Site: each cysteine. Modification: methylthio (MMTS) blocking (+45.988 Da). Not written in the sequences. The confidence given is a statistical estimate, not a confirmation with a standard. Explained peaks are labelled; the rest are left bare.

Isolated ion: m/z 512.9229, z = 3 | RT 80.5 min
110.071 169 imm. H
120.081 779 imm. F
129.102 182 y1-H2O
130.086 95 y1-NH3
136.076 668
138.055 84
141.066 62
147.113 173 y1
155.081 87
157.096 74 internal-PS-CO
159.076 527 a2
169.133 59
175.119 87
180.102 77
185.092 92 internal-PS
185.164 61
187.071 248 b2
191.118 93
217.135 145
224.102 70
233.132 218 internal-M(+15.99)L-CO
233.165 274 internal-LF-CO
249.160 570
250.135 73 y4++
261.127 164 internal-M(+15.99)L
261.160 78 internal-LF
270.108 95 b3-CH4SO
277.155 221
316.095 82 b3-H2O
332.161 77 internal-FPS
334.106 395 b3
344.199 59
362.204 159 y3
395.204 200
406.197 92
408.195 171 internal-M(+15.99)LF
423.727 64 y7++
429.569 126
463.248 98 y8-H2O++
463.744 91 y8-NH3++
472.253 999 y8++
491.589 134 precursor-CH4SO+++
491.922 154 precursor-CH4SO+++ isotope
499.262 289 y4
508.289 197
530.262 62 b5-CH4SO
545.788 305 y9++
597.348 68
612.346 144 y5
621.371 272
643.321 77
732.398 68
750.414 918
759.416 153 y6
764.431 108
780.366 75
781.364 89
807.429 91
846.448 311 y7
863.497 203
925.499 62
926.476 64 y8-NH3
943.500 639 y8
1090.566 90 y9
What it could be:
1. DAM(+15.99)LFPSFIHSQK, probability 0.99
Modifications: oxidation on M3
Monoisotopic mass: 1535.7443 Da
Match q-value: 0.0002
Protein match: Catalase (Cat, P04762)
Protein positions: 157-169
Protein's organism: Rattus norvegicus

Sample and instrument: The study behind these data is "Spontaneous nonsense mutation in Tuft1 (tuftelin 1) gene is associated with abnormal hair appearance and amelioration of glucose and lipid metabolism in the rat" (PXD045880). This one is from Rattus norvegicus. Peptides were produced with trypsin as the protease. MS2 spectra: HCD, acquired on Orbitrap Exploris 480.